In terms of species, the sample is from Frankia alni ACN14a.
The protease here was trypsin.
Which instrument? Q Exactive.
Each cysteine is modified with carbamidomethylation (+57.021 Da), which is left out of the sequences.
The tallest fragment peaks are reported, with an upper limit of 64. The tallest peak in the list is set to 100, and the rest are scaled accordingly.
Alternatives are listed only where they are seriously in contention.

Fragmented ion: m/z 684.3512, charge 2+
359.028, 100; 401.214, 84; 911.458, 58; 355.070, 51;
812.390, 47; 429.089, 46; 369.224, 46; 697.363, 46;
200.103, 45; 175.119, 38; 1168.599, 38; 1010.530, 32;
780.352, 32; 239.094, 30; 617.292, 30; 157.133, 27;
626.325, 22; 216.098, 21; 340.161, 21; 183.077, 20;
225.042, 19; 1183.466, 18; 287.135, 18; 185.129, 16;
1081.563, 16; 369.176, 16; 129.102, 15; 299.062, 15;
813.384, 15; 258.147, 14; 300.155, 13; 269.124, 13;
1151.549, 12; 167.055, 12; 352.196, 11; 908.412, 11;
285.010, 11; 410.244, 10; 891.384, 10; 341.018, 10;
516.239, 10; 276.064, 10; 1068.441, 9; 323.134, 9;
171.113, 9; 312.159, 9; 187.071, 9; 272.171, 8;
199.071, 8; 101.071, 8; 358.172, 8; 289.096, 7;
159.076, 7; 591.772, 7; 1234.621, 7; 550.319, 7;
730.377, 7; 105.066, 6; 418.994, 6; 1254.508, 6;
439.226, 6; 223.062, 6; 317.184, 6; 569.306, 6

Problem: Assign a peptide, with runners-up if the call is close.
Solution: AQSAVVDAGAEPPR - 0.99

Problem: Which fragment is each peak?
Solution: 911.458: y9; 812.390: y8; 369.224: y3; 697.363: y7; 200.103: b2; 175.119: y1; 1168.599: y12; 1010.530: y10; 626.325: y6; 340.161: b4-H2O; 183.077: b2-NH3; 287.135: b3; 1081.563: y11; 258.147: internal-SAV; 269.124: b3-H2O; 352.196: y3-NH3; 272.171: y2; 101.071: imm Q; 358.172: b4; 439.226: b5-H2O; 569.306: y5

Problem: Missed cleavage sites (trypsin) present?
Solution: No missed cleavages.

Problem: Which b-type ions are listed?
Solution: b2, b3 and b4.

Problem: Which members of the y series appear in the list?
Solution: y1, y2, y3, y5, y6, y7, y8, y9, y10, y11 and y12.